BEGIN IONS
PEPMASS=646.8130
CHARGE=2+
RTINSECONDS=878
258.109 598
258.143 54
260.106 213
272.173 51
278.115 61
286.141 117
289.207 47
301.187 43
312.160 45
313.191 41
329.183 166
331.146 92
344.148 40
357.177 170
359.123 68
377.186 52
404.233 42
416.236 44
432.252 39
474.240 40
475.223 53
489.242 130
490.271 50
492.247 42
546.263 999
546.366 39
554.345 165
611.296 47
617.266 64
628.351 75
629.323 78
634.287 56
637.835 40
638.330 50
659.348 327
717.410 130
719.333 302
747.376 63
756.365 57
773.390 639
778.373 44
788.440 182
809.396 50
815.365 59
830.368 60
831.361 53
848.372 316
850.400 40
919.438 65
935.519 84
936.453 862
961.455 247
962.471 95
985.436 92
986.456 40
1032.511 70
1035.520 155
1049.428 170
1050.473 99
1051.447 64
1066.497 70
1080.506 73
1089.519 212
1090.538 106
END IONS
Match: AGEVYNIGGGAER
Confidence: 0.99
Mods: none
Chemical formula: C54H85N17O20
Calculated mass: 1291.6157 Da
Explained intensity: 50%
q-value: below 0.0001
Precursor neutral mass: 1291.611 Da
Peak annotations: [(489.242, "y5+"), (546.263, "y6+ +G"), (659.348, "y7+ +I"), (773.390, "y8+ +N"), (936.453, "y9+ +Y"), (1035.520, "y10+ +V"), (611.296, "y12++ +GE"), (258.109, "b3+ +AGE"), (357.177, "b4+ +V"), (634.287, "b6+ +YN"), (756.365, "y8-NH3+"), (329.183, "a4+"), (278.115, "int(YN)"), (286.141, "int(GEV)")]
Looks chimeric with: AMGALEGDDASVR [z=2] - b3+ 260.106, b4+ 331.146, y7+ 719.333, y8+ 848.372, y9+ 961.455, y11+ 1089.519

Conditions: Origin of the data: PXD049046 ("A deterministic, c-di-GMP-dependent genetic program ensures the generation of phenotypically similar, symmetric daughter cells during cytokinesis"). The sample is from Myxococcus xanthus. Experimental condition: material: cells; treatment: biotin 100 µM and cephalexin 35 µg/ml; time: 4 h; medium: 1% CTT liquid medium; extract: streptavidin enrichment of biotinylated proteins, on-bead tryptic digest. Digestion protease: trypsin. The instrument in this experiment was Orbitrap Exploris 480; ions were fragmented by HCD.